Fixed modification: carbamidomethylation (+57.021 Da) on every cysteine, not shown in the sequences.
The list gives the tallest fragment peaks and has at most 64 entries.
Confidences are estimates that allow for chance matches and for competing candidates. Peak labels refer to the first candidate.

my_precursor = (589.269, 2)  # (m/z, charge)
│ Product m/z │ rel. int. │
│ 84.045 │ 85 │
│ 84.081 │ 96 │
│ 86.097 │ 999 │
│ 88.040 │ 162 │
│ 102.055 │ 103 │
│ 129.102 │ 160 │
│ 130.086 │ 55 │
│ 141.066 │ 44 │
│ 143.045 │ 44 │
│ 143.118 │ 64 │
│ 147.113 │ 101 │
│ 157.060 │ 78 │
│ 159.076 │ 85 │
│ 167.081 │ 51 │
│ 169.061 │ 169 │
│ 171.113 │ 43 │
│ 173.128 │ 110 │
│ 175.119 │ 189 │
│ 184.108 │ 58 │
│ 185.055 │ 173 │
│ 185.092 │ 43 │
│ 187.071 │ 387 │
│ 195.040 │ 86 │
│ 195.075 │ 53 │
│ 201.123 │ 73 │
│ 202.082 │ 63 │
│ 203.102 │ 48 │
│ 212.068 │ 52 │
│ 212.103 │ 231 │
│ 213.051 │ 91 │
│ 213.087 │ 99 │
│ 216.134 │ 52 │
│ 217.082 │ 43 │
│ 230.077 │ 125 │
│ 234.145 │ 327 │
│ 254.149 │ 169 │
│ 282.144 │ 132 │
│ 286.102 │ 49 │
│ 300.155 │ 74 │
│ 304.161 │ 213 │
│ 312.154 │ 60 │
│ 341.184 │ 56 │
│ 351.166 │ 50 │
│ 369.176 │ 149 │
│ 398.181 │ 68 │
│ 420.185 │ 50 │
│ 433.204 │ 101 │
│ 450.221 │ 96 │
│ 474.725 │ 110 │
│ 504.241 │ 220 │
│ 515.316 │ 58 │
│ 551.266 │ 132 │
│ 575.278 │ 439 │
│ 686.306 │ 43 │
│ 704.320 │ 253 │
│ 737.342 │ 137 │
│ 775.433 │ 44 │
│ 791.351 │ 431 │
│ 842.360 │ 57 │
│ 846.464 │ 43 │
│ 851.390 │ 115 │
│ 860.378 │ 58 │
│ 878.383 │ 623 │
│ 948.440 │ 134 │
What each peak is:
175.119 y1 +R
304.161 y2 +E
433.204 y3 +E
504.241 y4 +A
575.278 y5 +A
704.320 y6 +E
791.351 y7 +S
878.383 y8 +S
187.071 b2 +EG
300.155 b3 +L
686.306 y6-18
860.378 y8-18
169.061 b2-18
282.144 b3-18
369.176 b4-18
102.055 a1
159.076 a2
143.118 internal-GL-28
171.113 internal-GL
173.128 internal-LS-28
201.123 internal-LS
217.082 internal-SE
84.045 imm(E-18)
86.097 imm(L/I)
Rank 1: EGLSSEAAEER
Conf.: 0.99
Lower-ranked matches: n/a
Calculated monoisotopic mass: 1176.5259 Da; Intensity explained: 58%; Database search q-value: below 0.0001; Observed mass: 1176.523 Da; Order not shown by the fragments: E1-G2
Likely co-fragmented peptide: DNPNWTTDSK, 2+, precursor 589.26. Ions: y1 147.113, b2 230.077, y2 234.145, y4 450.221, y5 551.266, y6 737.342, y7 851.390, y8 948.440

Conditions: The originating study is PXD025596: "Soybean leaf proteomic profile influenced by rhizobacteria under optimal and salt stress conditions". Organism of origin: Glycine max. Sample conditions: material: leaf; setting: growth chamber, vermiculite; time: 28 days after planting. Peptides were produced with trypsin as the protease. Note that the instrument was Q Exactive HF.